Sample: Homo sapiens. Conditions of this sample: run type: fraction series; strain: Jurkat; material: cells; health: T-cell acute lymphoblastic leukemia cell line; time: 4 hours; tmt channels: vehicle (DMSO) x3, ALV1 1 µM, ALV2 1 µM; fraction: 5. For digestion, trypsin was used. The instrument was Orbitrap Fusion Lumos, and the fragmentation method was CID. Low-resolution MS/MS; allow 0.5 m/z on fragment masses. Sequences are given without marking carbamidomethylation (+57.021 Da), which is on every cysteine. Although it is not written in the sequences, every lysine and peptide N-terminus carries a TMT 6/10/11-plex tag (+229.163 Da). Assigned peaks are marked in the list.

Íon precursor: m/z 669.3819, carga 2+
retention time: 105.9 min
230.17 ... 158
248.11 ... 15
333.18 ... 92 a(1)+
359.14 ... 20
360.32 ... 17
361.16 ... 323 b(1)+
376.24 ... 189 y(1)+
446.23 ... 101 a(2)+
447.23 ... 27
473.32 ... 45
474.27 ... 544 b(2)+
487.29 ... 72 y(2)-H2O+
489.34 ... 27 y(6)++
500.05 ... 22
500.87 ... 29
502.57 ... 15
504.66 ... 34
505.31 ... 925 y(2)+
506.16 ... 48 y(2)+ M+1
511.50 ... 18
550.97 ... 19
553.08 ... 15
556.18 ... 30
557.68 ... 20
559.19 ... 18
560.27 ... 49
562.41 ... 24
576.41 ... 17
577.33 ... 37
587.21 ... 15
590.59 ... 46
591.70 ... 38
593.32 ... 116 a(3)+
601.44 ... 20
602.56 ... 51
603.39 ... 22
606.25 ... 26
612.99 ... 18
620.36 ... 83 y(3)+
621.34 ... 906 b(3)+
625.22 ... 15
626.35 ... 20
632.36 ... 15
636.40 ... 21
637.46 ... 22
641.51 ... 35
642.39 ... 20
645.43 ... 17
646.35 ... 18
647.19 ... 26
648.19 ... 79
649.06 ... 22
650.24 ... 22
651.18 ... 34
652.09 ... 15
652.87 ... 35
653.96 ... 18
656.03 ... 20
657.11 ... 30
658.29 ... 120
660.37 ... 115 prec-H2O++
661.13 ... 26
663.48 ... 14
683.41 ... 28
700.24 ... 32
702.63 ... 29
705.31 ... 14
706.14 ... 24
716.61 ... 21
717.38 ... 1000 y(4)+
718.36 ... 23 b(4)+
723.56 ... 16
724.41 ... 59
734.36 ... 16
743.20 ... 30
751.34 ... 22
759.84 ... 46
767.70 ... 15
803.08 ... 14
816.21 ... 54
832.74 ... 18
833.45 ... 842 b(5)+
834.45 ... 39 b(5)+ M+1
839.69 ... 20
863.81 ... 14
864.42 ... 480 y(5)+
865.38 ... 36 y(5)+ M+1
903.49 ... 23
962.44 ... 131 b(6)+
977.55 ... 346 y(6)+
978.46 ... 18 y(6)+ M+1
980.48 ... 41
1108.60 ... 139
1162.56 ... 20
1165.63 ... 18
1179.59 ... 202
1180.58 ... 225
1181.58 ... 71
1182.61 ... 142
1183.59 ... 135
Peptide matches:
1. MLFPDEK, 99%
From protein: B-cell CLL/lymphoma 9 protein (BCL9, O00512)
Organism: Homo sapiens
Precursor neutral mass: 1336.749 Da